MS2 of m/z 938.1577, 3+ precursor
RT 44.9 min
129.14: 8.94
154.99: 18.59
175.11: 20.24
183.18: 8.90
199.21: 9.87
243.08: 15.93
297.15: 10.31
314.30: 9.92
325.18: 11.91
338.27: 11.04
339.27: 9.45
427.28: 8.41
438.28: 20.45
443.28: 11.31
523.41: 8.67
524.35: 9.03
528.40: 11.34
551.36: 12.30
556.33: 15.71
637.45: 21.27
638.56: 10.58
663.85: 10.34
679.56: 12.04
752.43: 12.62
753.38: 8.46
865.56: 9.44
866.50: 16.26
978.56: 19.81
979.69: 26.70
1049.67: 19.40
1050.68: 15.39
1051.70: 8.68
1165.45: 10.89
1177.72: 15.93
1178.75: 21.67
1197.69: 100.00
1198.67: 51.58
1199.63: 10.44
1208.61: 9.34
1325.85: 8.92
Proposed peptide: LEEALLFSGQFTDALQALIDWLYR
Match probability: 0.90
Elemental formula: C132H198N30O38
Precursor mass error: +1.0 ppm
Matched intensity: 32%
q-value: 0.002
Species: Mus musculus
Measured neutral mass: 2811.451 Da
Order taken from the database: L1-E2, E3-A4, L6-L15, W21-L22
Identified fragments:
  175.11 y1
  338.27 y2
  637.45 y4
  752.43 y5
  865.56 y6
  978.56 y7
  1049.67 y8
  1177.72 y9
  243.08 b2
  443.28 b4
  556.33 b5
  528.40 a5
  638.56 y4+i
  1050.68 y8+i

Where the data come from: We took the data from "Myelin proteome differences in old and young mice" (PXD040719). The sample was taken from Mus musculus. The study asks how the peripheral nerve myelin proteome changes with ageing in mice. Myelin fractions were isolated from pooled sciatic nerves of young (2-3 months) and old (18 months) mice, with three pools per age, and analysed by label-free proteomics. Experimental condition: strain: C57BL/6J; material: sciatic nerve myelin fraction (pooled nerves); extract: myelin isolated by sucrose gradient ultracentrifugation. Proteins were proteolysed with trypsin. Peptides were fragmented with HCD and the spectra were recorded on Orbitrap Fusion Lumos. Expect fragment mass errors of up to 0.5 m/z.